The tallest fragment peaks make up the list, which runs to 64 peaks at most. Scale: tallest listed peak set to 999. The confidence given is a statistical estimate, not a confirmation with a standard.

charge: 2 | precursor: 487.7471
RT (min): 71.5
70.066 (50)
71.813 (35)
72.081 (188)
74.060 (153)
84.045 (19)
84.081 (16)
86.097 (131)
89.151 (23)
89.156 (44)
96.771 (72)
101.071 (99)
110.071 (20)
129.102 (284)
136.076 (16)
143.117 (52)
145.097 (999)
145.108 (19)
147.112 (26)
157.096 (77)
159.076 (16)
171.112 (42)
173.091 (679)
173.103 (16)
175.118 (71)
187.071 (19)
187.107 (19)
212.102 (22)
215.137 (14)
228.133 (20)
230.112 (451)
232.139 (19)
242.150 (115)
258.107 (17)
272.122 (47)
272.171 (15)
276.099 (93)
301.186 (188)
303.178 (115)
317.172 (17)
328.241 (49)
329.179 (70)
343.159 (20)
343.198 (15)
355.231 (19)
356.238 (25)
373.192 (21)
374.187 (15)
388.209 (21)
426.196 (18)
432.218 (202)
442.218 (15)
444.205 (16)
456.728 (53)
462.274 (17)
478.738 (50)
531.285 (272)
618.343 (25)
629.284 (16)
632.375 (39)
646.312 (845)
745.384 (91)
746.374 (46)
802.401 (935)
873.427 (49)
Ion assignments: 145.097 is a2; 802.401 is y8; 646.312 is y6; 173.091 is b2; 230.112 is b3; 129.102 is internal GV-28; 531.285 is y5; 432.218 is y4; 301.186 is a4; 72.081 is immonium V; 74.060 is a1; 303.178 is y3; 745.384 is y7; 157.096 is internal GV; 175.118 is y1; 329.179 is b4; 478.738 is parent-18^2; 272.122 is internal GVD; 212.102 is b3-18; 373.192 is y7^2; 228.133 is internal AGV; 343.159 is internal AGVD; 232.139 is y2; 84.045 is immonium E-18; 426.196 is b5-18; 258.107 is internal EAG; 629.284 is y6-17; 444.205 is b5
Likeliest peptide: TAGVDVEAGR
Chance of being right: 99%
Other candidates: n/a
Modified residues: none
Chemical formula: C39H67N13O16
Explained intensity: 81%
Bonds covered: 8 of 9
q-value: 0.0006
Stretches of unproven order: T1-A2

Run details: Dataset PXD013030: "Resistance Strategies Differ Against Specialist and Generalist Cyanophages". Conditions of this sample: organism: Synechococcus; treatment: cyanophage infection. Digestion enzyme: trypsin. Acquisition: HCD on Q Exactive.